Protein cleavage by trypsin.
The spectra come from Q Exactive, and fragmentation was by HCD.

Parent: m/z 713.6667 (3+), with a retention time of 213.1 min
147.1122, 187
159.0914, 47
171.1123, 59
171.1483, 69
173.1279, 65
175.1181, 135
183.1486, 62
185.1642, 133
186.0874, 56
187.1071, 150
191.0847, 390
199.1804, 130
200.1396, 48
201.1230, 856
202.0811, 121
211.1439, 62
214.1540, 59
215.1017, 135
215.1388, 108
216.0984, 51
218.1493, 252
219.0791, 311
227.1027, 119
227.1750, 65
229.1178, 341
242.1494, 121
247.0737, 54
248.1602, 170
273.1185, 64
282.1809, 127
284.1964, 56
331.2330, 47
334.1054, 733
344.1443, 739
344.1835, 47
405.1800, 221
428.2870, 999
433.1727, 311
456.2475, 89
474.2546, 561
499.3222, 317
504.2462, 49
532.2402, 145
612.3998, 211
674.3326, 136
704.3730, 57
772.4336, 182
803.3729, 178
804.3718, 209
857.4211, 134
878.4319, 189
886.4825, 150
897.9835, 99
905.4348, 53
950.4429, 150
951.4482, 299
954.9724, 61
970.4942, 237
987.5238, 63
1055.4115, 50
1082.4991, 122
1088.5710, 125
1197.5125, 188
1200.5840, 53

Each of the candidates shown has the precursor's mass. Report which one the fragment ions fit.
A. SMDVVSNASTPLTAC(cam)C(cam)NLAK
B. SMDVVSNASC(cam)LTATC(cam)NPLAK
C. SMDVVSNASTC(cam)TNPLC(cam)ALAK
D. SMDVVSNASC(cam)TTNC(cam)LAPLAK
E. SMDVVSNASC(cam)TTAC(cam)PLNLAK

Result: D, SMDVVSNASC(cam)TTNC(cam)LAPLAK.

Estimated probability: 99%
Assignments: 147.11: y1; 183.15: internal-PL-CO; 186.09: internal-NA; 187.11: internal-VS; 191.08: a2; 200.14: y2-H2O; 201.12: y2-NH3; 202.08: internal-SN; 211.14: internal-PL; 215.10: internal-DV; 216.10: internal-TN; 218.15: y2; 219.08: b2; 247.07: internal-MD; 273.12: internal-SNA; 282.18: internal-LAP; 331.23: y3; 334.11: b3; 405.18: a4; 428.29: y4; 433.17: b4; 499.32: y5; 504.25: a5; 532.24: b5; 612.40: y6; 772.43: y7; 804.37: y15++; 886.48: y8; 970.49: y9-NH3; 987.52: y9; 1088.57: y10
Looks chimeric with: DLDMFEAEPETK/2 at m/z 712.82, with 229.12: b2; 248.16: y2; 344.14: b3; 474.25: y4; 674.33: y6; 803.37: y7; 950.44: y8